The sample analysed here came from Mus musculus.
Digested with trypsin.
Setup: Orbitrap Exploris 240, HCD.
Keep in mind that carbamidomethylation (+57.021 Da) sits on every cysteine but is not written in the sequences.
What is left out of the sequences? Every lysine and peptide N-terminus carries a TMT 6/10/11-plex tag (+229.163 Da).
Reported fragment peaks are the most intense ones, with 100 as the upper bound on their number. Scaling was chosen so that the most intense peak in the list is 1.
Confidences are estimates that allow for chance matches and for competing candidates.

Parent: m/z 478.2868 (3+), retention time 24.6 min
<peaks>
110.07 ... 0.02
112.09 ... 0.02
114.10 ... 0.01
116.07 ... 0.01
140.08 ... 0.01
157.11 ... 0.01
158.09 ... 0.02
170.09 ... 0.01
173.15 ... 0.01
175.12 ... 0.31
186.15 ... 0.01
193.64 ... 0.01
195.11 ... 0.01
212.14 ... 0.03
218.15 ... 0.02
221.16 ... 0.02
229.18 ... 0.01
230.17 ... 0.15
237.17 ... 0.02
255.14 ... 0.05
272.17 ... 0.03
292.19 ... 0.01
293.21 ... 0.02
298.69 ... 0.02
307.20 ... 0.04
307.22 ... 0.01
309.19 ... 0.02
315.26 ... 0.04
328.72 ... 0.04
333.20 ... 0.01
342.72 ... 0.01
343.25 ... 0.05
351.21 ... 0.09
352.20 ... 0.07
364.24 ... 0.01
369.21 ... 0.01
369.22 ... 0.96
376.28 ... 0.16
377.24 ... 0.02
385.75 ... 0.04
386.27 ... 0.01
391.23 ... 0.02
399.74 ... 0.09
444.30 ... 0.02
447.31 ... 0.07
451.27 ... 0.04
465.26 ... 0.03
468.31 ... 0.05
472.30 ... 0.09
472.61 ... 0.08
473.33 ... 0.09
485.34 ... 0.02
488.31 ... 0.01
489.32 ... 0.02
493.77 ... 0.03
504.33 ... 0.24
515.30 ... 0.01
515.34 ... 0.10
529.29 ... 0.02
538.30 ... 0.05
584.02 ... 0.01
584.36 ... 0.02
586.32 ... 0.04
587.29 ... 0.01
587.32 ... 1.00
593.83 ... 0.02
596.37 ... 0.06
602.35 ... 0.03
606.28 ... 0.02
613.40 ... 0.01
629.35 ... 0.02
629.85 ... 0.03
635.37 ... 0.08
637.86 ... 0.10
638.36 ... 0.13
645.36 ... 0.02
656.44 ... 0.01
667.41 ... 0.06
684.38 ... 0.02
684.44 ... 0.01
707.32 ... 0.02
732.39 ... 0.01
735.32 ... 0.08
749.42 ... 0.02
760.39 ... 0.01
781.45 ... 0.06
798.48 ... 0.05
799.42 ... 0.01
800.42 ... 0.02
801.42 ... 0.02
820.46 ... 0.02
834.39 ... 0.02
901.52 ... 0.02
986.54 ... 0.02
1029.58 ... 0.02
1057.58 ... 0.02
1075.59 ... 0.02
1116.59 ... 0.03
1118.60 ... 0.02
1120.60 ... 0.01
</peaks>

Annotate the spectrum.
504.33 y3+, 376.28 y1+, 230.17 whole tag, 399.74 b5++, 472.61 precursor-NH3+++, 635.37 y4+, 447.31 y2+, 596.37 b3-NH3+, 781.45 b5-NH3+, 667.41 b4-NH3+, 798.48 b5+, 468.31 b2-NH3+, 307.20 b3++, 465.26 b6++, 493.77 b7++, 485.34 b2+, 749.42 y5+, 298.69 b3-NH3++, 1029.58 a8+, 529.29 b8++, 112.09 Imm-R-NH3, 1057.58 b8+, 391.23 b5-NH3++, 986.54 b7+, 820.46 y6+, 656.44 a4+, 193.64 b1++, 684.44 b4+, 732.39 y5-NH3+, 342.72 b4++, 613.40 b3+, 386.27 b1+

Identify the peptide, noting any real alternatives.
RVQANMGAK (confidence 99%)